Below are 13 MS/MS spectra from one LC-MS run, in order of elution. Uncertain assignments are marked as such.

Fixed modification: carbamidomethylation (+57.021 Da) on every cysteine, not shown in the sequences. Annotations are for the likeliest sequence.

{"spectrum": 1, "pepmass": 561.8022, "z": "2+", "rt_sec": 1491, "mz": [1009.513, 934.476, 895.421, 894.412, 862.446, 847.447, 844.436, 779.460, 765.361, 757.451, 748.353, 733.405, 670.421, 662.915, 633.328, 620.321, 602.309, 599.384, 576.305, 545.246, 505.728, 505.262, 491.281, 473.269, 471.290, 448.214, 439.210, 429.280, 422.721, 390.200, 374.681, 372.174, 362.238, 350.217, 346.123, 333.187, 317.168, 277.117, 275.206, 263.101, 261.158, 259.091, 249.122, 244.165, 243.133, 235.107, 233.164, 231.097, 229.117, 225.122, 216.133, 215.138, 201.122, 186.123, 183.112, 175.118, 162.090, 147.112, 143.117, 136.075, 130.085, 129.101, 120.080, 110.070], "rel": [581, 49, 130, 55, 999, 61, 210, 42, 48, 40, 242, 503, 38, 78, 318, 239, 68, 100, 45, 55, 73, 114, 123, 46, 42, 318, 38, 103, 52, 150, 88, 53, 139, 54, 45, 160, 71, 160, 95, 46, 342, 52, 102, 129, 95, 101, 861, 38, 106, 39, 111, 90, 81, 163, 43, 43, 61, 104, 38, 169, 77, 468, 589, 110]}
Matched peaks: imm. F = 120.080; y1-H2O = 129.101; y1-NH3 = 130.085; y1 = 147.112; internal EI-CO = 215.138; internal SK = 216.133; internal EI-H2O = 225.122; internal EE-CO = 231.097; a2 = 233.164; internal EI = 243.133; internal FE-CO = 249.122; internal EE = 259.091; b2 = 261.158; y2 = 275.206; internal FE = 277.117; internal EES = 346.123; y3 = 362.238; internal EIE = 372.174; b3 = 390.200; y7-H2O++ = 422.721; y4-H2O = 473.269; y4 = 491.281; y8++ = 505.262; y5-H2O = 602.309; y5 = 620.321; y6 = 733.405; y7-H2O = 844.436; y7 = 862.446; y8 = 1009.513
Putative IDs:
#1 IFEIEESKK (near certain)

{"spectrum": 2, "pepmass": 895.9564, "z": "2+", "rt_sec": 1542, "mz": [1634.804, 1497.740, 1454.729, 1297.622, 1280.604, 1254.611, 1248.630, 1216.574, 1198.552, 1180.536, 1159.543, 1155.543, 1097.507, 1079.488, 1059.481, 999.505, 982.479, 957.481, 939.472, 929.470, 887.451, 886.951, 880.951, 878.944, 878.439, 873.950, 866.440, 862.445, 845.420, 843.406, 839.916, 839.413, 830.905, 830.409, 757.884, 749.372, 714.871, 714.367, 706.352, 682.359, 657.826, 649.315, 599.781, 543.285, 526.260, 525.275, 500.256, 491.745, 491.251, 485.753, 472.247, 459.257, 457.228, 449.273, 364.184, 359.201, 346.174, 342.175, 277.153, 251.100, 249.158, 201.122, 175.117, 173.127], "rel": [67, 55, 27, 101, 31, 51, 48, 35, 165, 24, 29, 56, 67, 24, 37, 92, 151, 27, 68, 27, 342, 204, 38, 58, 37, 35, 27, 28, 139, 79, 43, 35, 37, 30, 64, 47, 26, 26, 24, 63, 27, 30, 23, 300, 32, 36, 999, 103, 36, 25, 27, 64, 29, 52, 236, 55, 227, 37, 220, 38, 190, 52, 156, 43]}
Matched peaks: internal SI-CO = 173.127; y1 = 175.117; internal SI = 201.122; a2 = 249.158; internal YS = 251.100; b2 = 277.153; y3-NH3 = 342.175; b3-H2O = 346.174; y3 = 359.201; b3 = 364.184; internal HYR = 457.228; b4-H2O = 459.257; y8-H2O++ = 491.251; y8-NH3++ = 491.745; y8++ = 500.256; y5-H2O = 525.275; y5-NH3 = 526.260; y5 = 543.285; y10-NH3++ = 599.781; y11-NH3++ = 649.315; y11++ = 657.826; y6-NH3 = 682.359; y12++ = 714.367; y12++ 13C = 714.871; y13-NH3++ = 749.372; y13++ = 757.884; y14-H2O++ = 830.409; y14-NH3++ = 830.905; y14++ = 839.413; y14++ 13C = 839.916; y7-NH3 = 845.420; y7 = 862.445; precursor-H2O++ = 886.951; precursor-NH3++ = 887.451; b8 = 929.470; y8-NH3 = 982.479; y8 = 999.505; y9-NH3 = 1097.507; y10-NH3 = 1198.552; b10 = 1248.630; y11-NH3 = 1297.622; y13-NH3 = 1497.740
Putative IDs:
#1 IYSIVTDHYRPSPSR (near certain)

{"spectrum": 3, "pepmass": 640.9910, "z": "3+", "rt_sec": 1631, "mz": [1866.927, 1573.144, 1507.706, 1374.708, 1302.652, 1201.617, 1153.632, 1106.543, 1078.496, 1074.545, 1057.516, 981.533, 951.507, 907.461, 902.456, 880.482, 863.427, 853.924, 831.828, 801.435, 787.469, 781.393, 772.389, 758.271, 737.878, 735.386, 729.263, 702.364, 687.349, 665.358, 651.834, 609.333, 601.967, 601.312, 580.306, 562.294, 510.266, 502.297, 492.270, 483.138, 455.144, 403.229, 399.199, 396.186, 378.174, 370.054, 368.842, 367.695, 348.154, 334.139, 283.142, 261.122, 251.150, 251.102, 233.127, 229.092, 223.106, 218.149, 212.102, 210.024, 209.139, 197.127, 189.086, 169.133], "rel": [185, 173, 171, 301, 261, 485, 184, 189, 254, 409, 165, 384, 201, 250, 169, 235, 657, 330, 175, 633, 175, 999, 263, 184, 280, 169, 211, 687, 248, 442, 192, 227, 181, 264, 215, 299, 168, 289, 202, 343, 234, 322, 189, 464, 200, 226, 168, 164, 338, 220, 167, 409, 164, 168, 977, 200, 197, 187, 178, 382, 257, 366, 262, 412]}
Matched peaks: a2 = 169.133; b2 = 197.127; y2 = 218.149; internal PYS = 348.154; y4 = 403.229; y5 = 502.297; y11++ = 601.312; y12++ = 651.834; y6 = 665.358; y13++ = 687.349; y14++ = 737.878; y15-H2O++ = 772.389; y15++ = 781.393; y16-H2O++ = 853.924; y8 = 880.482; y9 = 981.533; y11 = 1201.617; y12 = 1302.652
Putative IDs:
#1 VPYSTATGYTSKYVNAAK (near certain)

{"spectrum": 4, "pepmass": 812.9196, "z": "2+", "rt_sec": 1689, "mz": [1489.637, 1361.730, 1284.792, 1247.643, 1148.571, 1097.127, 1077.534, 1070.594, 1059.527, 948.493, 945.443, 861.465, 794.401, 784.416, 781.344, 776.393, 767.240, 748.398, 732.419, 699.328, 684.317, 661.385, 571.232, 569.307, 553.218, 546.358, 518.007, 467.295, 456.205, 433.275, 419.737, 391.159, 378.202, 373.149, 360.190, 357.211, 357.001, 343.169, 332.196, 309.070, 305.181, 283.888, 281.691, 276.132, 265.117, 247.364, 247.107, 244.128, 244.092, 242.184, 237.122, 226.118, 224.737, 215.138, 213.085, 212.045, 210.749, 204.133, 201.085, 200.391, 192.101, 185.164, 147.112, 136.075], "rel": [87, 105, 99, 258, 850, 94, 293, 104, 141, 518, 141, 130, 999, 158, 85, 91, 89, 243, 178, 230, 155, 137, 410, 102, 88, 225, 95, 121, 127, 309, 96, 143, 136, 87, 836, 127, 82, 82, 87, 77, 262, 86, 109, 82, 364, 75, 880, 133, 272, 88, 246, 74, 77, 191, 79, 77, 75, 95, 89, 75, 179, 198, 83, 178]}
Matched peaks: imm. Y = 136.075; y1 = 147.112; internal AE = 201.085; y2 = 204.133; internal TL = 215.138; a2 = 237.122; internal LK = 242.184; b2-H2O = 247.107; b2 = 265.117; y3 = 305.181; internal DLK = 357.211; b3-H2O = 360.190; b3 = 378.202; y4 = 433.275; y5 = 546.358; y6 = 661.385; y7 = 732.419; y8 = 861.465; y9 = 948.493; y10-H2O = 1059.527; y10 = 1077.534; y11 = 1148.571; y12 = 1247.643
Putative IDs:
#1 YTLVAESEADLKTGK (near certain)

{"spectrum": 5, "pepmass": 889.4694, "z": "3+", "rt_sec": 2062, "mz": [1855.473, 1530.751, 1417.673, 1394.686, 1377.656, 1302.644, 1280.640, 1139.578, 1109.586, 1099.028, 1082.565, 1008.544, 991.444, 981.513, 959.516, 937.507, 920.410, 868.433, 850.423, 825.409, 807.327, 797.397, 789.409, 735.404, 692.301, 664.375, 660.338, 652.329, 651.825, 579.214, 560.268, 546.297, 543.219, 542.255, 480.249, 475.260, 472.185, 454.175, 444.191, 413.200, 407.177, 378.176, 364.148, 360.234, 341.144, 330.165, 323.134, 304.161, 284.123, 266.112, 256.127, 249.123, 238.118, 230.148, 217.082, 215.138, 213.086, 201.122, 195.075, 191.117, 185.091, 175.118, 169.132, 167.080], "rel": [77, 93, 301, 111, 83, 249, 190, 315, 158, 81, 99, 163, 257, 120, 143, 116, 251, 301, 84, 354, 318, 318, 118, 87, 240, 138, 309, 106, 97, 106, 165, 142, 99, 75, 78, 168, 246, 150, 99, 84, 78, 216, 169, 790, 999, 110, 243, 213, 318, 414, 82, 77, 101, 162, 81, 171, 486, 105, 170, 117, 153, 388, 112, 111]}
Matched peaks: y1 = 175.118; y10-H2O++ = 546.297; y5 = 664.375; y6 = 735.404; y8 = 937.507; b9 = 959.516; y9 = 1008.544; y10 = 1109.586; y12 = 1280.640; y13-NH3 = 1377.656; y13 = 1394.686
Putative IDs:
#1 GITKPVTFDITVNGNTATTAFKVDR (very likely)
Likely also present: DKNTTCSCYESANFAIDLCDER (3+, m/z 890.36): y2 = 304.161; b5 = 560.268; y4 = 579.214; y5 = 692.301; b7 = 807.327; y7 = 920.410; y8 = 991.444

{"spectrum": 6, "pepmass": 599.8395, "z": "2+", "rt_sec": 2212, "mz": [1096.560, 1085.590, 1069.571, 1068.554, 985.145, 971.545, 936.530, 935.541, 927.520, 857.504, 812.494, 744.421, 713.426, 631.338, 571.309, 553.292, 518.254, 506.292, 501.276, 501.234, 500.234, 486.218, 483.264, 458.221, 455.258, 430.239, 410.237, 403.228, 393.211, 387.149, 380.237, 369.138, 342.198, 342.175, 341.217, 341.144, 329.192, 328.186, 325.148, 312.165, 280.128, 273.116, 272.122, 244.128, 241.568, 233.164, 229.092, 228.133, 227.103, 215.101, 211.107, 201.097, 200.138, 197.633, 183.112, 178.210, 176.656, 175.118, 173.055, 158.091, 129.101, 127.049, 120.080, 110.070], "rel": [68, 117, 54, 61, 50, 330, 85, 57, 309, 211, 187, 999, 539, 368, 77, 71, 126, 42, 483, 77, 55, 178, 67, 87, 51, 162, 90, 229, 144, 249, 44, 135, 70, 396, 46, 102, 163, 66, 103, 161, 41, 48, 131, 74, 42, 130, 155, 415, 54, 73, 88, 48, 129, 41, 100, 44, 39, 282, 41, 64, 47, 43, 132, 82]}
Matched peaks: y1-NH3 = 158.091; y1 = 175.118; a2 = 200.138; internal NN-CO = 201.097; b2-NH3 = 211.107; b2 = 228.133; internal NN = 229.092; y2-NH3 = 273.116; b3-NH3 = 325.148; internal NII = 341.217; b3 = 342.175; internal IID = 342.198; y3 = 403.228; b4 = 455.258; y4 = 518.254; y5 = 631.338; y6 = 744.421; y7 = 857.504; y8 = 971.545; y9-NH3 = 1068.554; y9 = 1085.590
Putative IDs:
#1 INNIIIDLDR (near certain)

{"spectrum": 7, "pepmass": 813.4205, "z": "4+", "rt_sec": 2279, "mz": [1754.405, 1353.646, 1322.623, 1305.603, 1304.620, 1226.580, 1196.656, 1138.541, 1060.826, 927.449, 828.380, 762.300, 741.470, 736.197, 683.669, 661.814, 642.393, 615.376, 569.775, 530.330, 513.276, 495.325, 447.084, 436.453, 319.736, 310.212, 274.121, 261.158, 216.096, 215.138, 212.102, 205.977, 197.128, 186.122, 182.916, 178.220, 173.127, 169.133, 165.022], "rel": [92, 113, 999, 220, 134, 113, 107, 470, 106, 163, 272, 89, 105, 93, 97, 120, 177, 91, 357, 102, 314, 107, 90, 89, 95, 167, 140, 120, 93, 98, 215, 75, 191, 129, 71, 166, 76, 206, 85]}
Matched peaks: internal PV-CO = 169.133; internal GK = 186.122; internal PV = 197.128; internal PN = 212.102; internal GAS = 216.096; internal IF = 261.158; internal LC = 274.121; internal PVI = 310.212; y4 = 513.276; y10++ = 569.775; y12++ = 661.814; y7 = 828.380; y8 = 927.449; y10 = 1138.541; y12-H2O = 1304.620; y12-NH3 = 1305.603; y12 = 1322.623
Putative IDs:
#1 AGASSVSELCIVGKPVIFIPSPNVAEDHQTK (toss-up)

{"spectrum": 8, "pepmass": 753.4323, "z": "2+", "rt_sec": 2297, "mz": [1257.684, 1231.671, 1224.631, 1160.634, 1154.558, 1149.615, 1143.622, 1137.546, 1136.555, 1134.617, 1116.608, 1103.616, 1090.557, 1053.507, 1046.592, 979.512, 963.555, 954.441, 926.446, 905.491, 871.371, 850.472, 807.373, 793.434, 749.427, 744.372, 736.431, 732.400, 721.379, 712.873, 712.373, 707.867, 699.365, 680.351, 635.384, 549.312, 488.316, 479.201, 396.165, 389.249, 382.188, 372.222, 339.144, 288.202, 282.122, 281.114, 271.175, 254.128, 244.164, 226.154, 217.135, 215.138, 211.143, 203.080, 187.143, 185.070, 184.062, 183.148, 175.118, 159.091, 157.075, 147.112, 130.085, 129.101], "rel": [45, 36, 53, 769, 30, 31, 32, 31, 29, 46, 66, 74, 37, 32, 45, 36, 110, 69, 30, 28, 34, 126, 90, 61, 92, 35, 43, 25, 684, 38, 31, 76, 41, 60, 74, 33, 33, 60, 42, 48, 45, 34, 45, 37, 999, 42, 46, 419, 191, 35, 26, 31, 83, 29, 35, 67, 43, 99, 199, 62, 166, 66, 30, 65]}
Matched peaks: y1-H2O = 129.101; y1-NH3 = 130.085; y1 = 147.112; imm. W = 159.091; a2 = 217.135; y2-H2O = 226.154; y2 = 244.164; b3 = 382.188; b6 = 680.351; b7 = 793.434; b8 = 979.512; b10 = 1149.615
Putative IDs:
#1 MLHGLQIWVALPK (very likely)

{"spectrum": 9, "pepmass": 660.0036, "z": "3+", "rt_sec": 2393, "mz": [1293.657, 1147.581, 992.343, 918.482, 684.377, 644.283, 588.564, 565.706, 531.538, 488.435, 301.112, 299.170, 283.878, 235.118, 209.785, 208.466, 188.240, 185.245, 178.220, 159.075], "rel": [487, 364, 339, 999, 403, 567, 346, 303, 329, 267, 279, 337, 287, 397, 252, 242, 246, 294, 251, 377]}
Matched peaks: b2 = 159.075; internal GAGI = 299.170; internal GDGA = 301.112; internal PHDFF = 644.283; y5 = 684.377; y7 = 918.482; y10 = 1293.657
Putative IDs:
#1 TGDGAGILFDIPHDFFKK (toss-up)

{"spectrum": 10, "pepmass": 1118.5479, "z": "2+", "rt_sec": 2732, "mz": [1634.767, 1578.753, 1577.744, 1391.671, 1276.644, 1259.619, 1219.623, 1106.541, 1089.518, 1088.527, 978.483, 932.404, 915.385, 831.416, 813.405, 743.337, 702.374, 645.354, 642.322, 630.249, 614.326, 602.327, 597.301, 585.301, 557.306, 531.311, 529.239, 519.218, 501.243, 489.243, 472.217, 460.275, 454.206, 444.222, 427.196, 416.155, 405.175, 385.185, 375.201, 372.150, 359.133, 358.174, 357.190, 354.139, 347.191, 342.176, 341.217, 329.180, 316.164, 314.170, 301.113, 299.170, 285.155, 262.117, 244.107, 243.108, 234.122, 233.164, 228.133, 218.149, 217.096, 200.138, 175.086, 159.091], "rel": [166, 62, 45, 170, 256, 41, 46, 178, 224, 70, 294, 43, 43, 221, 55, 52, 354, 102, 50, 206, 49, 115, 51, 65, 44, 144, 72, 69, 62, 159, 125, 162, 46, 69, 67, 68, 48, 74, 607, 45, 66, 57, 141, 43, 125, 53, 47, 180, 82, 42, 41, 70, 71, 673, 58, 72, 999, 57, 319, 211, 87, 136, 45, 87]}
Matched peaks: imm. W = 159.091; y2-H2O = 200.138; y2 = 218.149; internal IN = 228.133; a2 = 234.122; internal GNA = 243.108; b2-H2O = 244.107; b2 = 262.117; internal NLG = 285.155; internal GIQ = 299.170; internal EGN = 301.113; internal ALE = 314.170; y3-H2O = 329.180; internal INL = 341.217; y3 = 347.191; b3-H2O = 357.190; b3-NH3 = 358.174; internal GWD = 359.133; internal EGNA = 372.150; b3 = 375.201; internal QFE = 405.175; internal GWDG = 416.155; y4 = 460.275; b4-NH3 = 472.217; b4 = 489.243; y5 = 531.311; b5-NH3 = 585.301; b5 = 602.327; b6-NH3 = 642.322; y6 = 645.354; y7 = 702.374; y8-H2O = 813.405; y8 = 831.416; y9 = 978.483; y10-H2O = 1088.527; y10-NH3 = 1089.518; y10 = 1106.541; y11 = 1219.623; y12-NH3 = 1259.619; y12 = 1276.644; y13 = 1391.671; y14 = 1577.744; y14 13C = 1578.753; y15 = 1634.767
Putative IDs:
#1 NFINLGWDGIQFEGNALEAK (near certain)

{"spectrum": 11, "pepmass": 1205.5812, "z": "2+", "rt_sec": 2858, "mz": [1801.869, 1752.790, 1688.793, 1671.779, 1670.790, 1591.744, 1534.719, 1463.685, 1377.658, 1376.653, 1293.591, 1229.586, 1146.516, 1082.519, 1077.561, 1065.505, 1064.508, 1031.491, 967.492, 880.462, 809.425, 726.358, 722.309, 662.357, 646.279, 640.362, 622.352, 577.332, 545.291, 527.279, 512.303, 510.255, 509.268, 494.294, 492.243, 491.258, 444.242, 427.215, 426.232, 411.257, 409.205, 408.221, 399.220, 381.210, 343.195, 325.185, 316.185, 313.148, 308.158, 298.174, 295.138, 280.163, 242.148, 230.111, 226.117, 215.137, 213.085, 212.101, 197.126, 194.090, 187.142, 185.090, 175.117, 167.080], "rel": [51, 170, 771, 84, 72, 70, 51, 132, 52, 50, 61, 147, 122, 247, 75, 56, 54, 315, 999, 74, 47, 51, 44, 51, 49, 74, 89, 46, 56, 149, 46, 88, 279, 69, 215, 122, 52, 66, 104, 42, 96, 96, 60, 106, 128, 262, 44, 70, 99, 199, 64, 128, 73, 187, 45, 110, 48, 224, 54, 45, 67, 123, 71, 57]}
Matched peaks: y1 = 175.117; b2-H2O = 212.101; b2-NH3 = 213.085; internal PGA = 226.117; b2 = 230.111; internal TIT-H2O = 298.174; internal PGAS = 313.148; internal TIT = 316.185; b3-H2O = 325.185; b3 = 343.195; b4-H2O = 426.232; b4-NH3 = 427.215; b4 = 444.242; b5-H2O = 527.279; b5 = 545.291; b6-H2O = 640.362; y6-CH4SO = 662.357; y6 = 726.358; y7-CH4SO = 809.425; y8-CH4SO = 880.462; y9-CH4SO = 967.492; y9 = 1031.491; y20-NH3++ = 1082.519; y10 = 1146.516; y11-CH4SO = 1229.586; y11 = 1293.591; y12-CH4SO = 1376.653; y12-CH4SO 13C = 1377.658; y13-CH4SO = 1463.685; y14-CH4SO = 1534.719; y15-CH4SO = 1591.744; y16-CH4SO = 1688.793; y16 = 1752.790; y17-CH4SO = 1801.869
Putative IDs:
#1 QTITTLPGASFFDSAFSFGM(+15.99)IR (very likely)

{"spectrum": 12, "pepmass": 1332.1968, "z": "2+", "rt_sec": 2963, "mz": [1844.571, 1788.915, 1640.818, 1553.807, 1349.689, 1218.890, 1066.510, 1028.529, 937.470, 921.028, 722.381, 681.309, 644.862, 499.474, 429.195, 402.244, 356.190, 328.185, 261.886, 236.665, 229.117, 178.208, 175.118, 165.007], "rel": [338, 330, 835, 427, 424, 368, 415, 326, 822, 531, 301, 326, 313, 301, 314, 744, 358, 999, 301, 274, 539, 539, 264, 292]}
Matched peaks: y1 = 175.118; b2 = 229.117; b3 = 328.185; internal NAAV = 356.190; y3 = 402.244; y8 = 937.470; y9 = 1066.510; y12 = 1349.689; y15 = 1640.818
Putative IDs:
#1 IDVLINNAAVSGFGLLEGYSIDQVR (very likely)

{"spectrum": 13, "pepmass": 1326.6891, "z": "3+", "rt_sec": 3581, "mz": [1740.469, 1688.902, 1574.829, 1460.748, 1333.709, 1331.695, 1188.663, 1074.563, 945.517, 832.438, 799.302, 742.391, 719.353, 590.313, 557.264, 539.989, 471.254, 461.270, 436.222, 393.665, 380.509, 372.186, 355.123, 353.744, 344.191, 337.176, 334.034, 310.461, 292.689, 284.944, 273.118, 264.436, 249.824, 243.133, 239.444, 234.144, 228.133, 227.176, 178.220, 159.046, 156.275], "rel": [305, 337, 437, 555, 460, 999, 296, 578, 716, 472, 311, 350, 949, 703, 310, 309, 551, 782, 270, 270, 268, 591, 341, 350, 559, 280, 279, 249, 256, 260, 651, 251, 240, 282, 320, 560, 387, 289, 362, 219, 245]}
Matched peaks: internal IL = 227.176; internal LN = 228.133; y2 = 234.144; internal EL = 243.133; b3 = 273.118; a4 = 344.191; b4 = 372.186; y4 = 461.270; b5 = 471.254; y5 = 590.313; y6 = 719.353; y7 = 832.438; y8 = 945.517; y9 = 1074.563; y12 = 1331.695; y13 = 1460.748
Putative IDs:
#1 ASNVVTSSELSTYAILNTNNLVLLEGSLELIEENLSK (very likely)

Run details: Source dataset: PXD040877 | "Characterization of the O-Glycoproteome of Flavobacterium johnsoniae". The biological material was derived from Flavobacterium johnsoniae UW101. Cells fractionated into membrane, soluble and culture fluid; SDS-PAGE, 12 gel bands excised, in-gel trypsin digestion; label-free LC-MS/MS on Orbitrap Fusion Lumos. The digestion used trypsin. Analysis was carried out on Orbitrap Fusion Lumos.